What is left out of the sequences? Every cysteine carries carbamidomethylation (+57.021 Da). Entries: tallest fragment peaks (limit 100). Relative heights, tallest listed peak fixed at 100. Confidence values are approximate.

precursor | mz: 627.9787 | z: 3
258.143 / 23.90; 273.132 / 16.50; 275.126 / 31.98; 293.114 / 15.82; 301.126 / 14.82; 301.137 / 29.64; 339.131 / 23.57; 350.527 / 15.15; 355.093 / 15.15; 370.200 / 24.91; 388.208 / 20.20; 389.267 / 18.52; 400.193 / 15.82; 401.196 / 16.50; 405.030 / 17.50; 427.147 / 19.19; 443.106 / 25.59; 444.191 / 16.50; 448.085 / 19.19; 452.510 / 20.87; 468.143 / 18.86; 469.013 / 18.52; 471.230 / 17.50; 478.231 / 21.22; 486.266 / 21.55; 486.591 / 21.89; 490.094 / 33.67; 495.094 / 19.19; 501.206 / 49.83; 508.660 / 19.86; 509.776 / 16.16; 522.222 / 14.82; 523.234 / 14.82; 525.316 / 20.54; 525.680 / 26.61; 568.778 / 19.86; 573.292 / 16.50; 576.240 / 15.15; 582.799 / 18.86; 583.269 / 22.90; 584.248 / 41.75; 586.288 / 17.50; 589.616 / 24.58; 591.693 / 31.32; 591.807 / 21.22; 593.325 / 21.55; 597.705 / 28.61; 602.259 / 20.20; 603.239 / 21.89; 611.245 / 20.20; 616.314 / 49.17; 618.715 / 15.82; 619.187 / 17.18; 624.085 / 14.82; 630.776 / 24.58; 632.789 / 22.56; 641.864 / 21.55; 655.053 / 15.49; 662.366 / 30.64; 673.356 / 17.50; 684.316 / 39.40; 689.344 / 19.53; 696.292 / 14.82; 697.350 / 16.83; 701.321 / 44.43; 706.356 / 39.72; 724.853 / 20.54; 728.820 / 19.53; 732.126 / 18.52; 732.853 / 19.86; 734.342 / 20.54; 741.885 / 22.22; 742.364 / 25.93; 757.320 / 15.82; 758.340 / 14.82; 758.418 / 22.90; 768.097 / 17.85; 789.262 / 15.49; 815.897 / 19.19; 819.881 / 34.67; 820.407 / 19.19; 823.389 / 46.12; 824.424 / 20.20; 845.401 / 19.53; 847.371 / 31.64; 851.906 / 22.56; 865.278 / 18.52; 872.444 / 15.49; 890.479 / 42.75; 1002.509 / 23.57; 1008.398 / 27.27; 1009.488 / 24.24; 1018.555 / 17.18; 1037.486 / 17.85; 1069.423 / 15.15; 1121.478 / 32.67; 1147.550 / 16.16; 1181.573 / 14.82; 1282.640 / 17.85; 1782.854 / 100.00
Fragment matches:
ion	m/z
y_4	525.32
y_5	662.37
y_7	890.48
y_8	1018.56
y_8(2+)	509.78
y_10	1282.64
y_11(2+)	706.36
y_12(2+)	741.89
y_13(2+)	823.39
y_14	1782.85
b_3	400.19
b_4	471.23
b_6	701.32
y_2-NH3	258.14
y_6-NH3	758.42
y_9-NH3(2+)	582.80
y_11-H2O(2+)	697.35
y_12-H2O(2+)	732.85
b_10-NH3(2+)	602.26
int(LHH)	388.21
int(HYAE)	501.21
Peptide call: VHYAETYQDLHHLQK 0.99
Formula: C85H124N24O25
Theoretical neutral mass: 1880.9169 Da
Mass error: -1.4 ppm
Bond coverage: 10 of 14
Stretches of unproven order: D9-L10, H12-K15

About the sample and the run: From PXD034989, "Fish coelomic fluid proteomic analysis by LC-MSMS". For digestion, trypsin was used. Recorded on timsTOF Pro.